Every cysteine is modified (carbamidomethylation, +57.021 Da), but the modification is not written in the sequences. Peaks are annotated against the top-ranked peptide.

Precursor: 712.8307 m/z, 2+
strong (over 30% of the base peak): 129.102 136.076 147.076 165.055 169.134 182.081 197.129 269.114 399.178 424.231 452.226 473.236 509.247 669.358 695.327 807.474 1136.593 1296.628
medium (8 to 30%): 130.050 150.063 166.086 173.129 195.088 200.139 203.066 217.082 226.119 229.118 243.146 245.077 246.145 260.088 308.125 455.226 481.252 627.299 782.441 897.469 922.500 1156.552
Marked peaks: 182.081 is y1 +Y; 269.114 is y2 +S; 243.146 is b2 +KN; 473.236 is b4 +TE; 669.358 is b6 +PV; 782.441 is b7 +L; 897.469 is b8 +D; 1156.552 is b11 +SDG; 308.125 is y3-H2O; 226.119 is b2-NH3; 455.226 is b4-H2O; 260.088 is int. SDG; 627.299 is int. PVLDSD; 136.076 is Y immonium
Suggested sequence: KNTEPVLDSDGSY (high)
Molecular formula: C60H93N15O25 | Calculated monoisotopic mass: 1423.6467 Da | Matched intensity: 32% | Cleavages seen: 7 of 12 | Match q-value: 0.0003 | Measured neutral mass: 1423.647 Da

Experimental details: The sample material stems from Caenorhabditis elegans. Sample details: strain: syp-4::ha(ie29); gfp::cosa-1(meIs8); genotype: HA-tagged SYP-4, GFP-tagged COSA-1; material: meiotic nuclei from germline; time: young adult (48 hours after L1); medium: peptone-enriched nematode growth medium with E. coli OP50; treatment: bait: anti-HA antibody (SYP-4::HA); extract: anti-HA immunoprecipitation, in-gel digestion. Proteolysis was carried out with chymotrypsin.